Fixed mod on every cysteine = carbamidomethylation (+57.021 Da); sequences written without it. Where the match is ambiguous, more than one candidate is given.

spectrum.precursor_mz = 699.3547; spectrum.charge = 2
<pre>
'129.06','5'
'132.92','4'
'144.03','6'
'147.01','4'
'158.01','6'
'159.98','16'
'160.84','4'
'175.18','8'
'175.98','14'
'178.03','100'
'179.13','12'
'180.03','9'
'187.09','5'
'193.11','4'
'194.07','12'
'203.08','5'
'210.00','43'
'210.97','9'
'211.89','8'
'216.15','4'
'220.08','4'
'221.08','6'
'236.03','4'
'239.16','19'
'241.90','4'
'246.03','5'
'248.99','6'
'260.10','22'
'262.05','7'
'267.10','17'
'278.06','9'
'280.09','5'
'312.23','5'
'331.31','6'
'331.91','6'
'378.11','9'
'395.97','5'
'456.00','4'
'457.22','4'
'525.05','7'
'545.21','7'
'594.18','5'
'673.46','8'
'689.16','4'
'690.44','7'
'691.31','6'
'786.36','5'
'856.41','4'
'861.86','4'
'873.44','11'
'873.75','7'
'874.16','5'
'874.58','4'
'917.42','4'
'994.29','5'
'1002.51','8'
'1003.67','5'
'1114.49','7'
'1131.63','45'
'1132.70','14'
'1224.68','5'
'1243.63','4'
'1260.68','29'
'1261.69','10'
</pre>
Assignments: 175.18 (y1), 239.16 (a2), 267.10 (b2), 378.11 (b3-18), 545.21 (y4), 594.18 (b5-18), 673.46 (y5), 690.44 (p-18^2), 873.44 (y7), 1002.51 (y8), 1003.67 (y8 isotope), 1131.63 (y9), 1132.70 (y9 isotope), 1243.63 (y10-17), 1260.68 (y10), 1261.69 (y10 isotope)
Suggested sequence: HEEESLKEQLR [0.99]
Mods: none
Formula: C58H96N18O22
Calculated monoisotopic mass: 1396.6947 Da
Mass error: +0.1 ppm
Matched intensity: 32%
Backbone bonds with an ion: 7 of 10
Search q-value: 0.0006
Measured neutral mass: 1396.695 Da
Residues whose order the peaks leave open: S5-L6, E8-L10

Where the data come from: Proteolysis: trypsin. MS2 fragmentation method: HCD. Fragment tolerance: 0.5 m/z.